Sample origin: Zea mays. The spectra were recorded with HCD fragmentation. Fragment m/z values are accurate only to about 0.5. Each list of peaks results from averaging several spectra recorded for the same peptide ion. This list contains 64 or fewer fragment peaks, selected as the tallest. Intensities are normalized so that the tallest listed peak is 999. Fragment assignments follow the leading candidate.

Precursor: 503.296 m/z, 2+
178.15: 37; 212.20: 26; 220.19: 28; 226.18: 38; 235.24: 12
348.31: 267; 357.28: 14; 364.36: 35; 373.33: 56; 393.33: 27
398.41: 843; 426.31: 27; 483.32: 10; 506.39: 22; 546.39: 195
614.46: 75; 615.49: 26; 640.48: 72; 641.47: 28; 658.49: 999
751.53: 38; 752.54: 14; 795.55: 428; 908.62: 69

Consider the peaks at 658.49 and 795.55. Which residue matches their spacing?
The two peaks differ by 137.06; this matches histidine (H), residue mass 137.06.

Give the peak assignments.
{"y3 +TPR": 373.33, "y6 +LTA": 658.49, "y7 +H": 795.55, "y7^2+": 398.41, "y8 +L": 908.62, "b3 +PLH": 348.31, "y4-H2O": 426.31, "y6-H2O": 640.48}

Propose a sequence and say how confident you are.
PLHLTATPR (99%)